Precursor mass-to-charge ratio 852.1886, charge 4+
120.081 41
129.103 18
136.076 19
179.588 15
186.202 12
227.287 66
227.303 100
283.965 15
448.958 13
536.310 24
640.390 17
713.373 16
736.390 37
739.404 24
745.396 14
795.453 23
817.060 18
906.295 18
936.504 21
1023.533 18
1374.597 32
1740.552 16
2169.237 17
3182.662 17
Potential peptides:
* LNAQLVPKPSEVEALVTEIC(+45.99)DSSSIAEFELK, weak, 60%
* none of these, weak, 40%
Neutral mass: 3404.725 Da
Interpreted peaks: 536.310 = y4+ | 736.390 = y6+ | 936.504 = y8+ | 1023.533 = y9+ | 1374.597 = y12+ | 795.453 = b15++ | 129.103 = y1-H2O+ | 120.081 = imm(F)

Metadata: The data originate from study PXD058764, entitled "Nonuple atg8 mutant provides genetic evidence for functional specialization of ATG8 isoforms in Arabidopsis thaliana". Sampled organism(s): Arabidopsis thaliana. Sample details: strain: Col-0; material: seedlings, 7-day-old; extract: streptavidin pull-down of biotinylated proteins, on-bead trypsin digest. Proteins were proteolysed with trypsin. Run on Orbitrap Exploris 480, fragmented with HCD.